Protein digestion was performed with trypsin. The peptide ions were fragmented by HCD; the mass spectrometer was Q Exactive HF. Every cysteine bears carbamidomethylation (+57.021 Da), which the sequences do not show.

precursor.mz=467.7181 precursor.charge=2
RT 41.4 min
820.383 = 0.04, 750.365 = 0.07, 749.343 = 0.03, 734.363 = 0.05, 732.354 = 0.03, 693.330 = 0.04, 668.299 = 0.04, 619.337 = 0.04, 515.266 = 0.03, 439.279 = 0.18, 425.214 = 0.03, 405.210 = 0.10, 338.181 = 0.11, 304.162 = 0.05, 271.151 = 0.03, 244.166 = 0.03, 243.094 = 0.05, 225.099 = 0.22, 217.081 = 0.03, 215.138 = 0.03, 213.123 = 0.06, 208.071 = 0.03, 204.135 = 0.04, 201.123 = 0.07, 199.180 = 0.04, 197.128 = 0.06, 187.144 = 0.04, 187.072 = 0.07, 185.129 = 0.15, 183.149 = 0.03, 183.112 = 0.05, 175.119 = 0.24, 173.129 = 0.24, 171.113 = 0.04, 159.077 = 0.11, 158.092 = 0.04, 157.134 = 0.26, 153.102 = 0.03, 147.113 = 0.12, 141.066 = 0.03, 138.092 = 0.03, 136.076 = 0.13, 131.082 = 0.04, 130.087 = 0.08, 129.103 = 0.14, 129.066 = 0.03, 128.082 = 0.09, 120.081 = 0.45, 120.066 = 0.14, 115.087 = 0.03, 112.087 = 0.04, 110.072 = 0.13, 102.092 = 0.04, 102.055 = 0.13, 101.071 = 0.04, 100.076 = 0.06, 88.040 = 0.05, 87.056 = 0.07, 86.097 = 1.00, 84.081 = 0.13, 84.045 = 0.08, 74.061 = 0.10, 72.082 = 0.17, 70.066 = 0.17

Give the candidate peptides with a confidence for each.
SHISENFT [fairly confident, 95%]

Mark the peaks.
74.061 -> immonium T, 84.045 -> immonium E-H2O, 86.097 -> immonium L/I, 87.056 -> immonium N, 102.055 -> y1-H2O, 110.072 -> immonium H, 120.066 -> y1, 120.081 -> immonium F, 225.099 -> b2, 338.181 -> b3, 425.214 -> b4, 668.299 -> b6